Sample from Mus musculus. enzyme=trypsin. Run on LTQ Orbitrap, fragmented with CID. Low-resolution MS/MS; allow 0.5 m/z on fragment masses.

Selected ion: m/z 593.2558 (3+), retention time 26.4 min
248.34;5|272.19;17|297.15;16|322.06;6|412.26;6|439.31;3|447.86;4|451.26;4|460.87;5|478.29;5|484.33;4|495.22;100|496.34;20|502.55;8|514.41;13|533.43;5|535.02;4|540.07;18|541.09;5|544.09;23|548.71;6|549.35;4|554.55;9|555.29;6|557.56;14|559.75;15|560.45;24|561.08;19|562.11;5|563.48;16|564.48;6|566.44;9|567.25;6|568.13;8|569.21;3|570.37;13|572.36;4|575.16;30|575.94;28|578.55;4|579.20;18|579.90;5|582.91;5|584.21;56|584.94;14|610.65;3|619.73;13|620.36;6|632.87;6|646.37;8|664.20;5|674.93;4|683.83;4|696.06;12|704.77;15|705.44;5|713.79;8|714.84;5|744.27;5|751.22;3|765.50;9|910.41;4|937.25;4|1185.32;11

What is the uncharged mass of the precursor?
Mass (neutral) 1776.746 Da, computed as (m/z − 1.00728) × 3.

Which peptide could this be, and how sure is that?
[-17.0265]-QHYQKETESAPGS[+79.9663]PR - 99%

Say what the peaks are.
m/z 495.22: y5-H3PO4
m/z 584.21: b10-H2O++
m/z 575.16: y5-H2O
m/z 540.07: b4
m/z 272.19: y2
m/z 297.15: y5++
m/z 704.77: b13-H3PO4++
m/z 557.56: b9++
m/z 514.41: b8++
m/z 619.73: y11++
m/z 1185.32: b10
m/z 566.44: y6-H3PO4
m/z 765.50: y13++
m/z 412.26: b3
m/z 664.20: y6
m/z 541.09: b4 isotope
m/z 683.83: y12++
m/z 751.22: y7
m/z 439.31: y3

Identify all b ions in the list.
b3, b4, b8, b9 and b10.

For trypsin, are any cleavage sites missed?
1 altogether: after K5.